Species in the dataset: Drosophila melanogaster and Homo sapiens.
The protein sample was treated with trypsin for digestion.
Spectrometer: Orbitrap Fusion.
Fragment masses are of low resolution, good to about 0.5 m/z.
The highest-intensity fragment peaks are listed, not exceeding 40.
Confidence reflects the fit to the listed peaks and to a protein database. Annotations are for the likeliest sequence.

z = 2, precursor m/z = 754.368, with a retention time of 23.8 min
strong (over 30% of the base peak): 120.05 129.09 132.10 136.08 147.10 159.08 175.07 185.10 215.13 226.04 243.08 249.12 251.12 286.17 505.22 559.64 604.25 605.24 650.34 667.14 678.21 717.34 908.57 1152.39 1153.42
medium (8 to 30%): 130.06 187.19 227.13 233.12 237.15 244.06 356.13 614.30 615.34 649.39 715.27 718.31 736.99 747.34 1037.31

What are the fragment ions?
147.10 y_1 +K | 667.14 y_5 | 908.57 y_7 +LQ | 1037.31 y_8 +E | 1152.39 y_9 +D | 243.08 b_2 +NQ | 356.13 b_3 +I | 129.09 y_1-18 | 649.39 y_5-18 | 226.04 b_2-17 | 215.13 a_2 | 136.08 Y immonium | 1153.42 y_9 13C

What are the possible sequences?
1. NQIDELQYDLEK | confident

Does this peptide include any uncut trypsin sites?
No missed cleavages.

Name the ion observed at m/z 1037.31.
The peak at m/z 1037.31 is the ion y_8, which here means the last 8 residues (ELQYDLEK), charge 1+.

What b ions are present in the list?
b2 and b3.

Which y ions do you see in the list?
y1, y5, y7, y8 and y9.